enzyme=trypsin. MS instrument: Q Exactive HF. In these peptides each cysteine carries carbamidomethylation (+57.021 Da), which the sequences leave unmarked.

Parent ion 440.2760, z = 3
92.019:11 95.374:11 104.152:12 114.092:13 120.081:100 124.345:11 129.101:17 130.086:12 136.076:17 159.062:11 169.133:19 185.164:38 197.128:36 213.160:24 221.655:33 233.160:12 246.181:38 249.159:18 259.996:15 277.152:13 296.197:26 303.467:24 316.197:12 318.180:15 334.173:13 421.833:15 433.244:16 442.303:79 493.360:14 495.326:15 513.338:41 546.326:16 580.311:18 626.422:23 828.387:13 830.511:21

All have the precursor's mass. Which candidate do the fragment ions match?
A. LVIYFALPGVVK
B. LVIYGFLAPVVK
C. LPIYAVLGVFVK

Candidate B.

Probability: 99%
Fragment assignments:
mz,ion
246.181,y2 +VK
442.303,y4 +PV
221.655,y4^2+
513.338,y5 +A
626.422,y6 +L
830.511,y8 +GF
213.160,b2 +LV
546.326,b5 +IYG
129.101,y1-18
130.086,y1-17
185.164,a2
169.133,internal PV-28
197.128,internal PV
249.159,internal IY-28
277.152,internal IY
296.197,internal PVV
318.180,internal GFL
334.173,internal IYG
433.244,internal VIYG
120.081,immonium F
136.076,immonium Y